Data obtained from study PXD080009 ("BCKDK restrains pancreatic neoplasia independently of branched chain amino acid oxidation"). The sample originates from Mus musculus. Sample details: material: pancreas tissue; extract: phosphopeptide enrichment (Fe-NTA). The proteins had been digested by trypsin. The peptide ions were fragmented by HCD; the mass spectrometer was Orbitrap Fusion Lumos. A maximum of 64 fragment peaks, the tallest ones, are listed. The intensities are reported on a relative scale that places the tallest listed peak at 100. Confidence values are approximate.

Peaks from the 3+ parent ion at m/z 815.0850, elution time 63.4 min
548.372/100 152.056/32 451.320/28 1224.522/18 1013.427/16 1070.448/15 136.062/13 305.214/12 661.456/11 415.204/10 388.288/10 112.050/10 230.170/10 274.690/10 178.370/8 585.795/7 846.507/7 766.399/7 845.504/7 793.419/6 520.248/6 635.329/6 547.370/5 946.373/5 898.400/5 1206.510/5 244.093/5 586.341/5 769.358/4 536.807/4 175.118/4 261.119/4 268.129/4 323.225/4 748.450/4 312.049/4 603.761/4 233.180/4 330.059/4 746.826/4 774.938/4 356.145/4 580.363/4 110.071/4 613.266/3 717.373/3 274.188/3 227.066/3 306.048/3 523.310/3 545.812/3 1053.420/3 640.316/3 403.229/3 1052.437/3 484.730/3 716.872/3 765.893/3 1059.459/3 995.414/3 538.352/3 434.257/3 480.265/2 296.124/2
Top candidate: NSGRPQEEDGPGPSTSSVIPK(+304.21) (0.99)
Mods: a TMTpro tag on K21; Molecular formula: C96[13C]7H168N28[15N]2O38; Calculated monoisotopic mass: 2442.2311 Da; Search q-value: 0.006; Taxon: Mus musculus; Order not shown by the fragments: N1-R4, P5-Q6, P11-G12, P13-V18
Fragment annotation: 451.320 = y(1); 548.372 = y(2); 274.690 = y(2)^2; 661.456 = y(3); 415.204 = b(4); 640.316 = b(6); 769.358 = b(7); 898.400 = b(8); 1013.427 = b(9); 1070.448 = b(10); 1224.522 = b(12); 995.414 = b(9)-H2O; 1052.437 = b(10)-H2O; 1053.420 = b(10)-NH3; 1206.510 = b(12)-H2O; 603.761 = b(12)-H2O^2; 305.214 = cleaved tag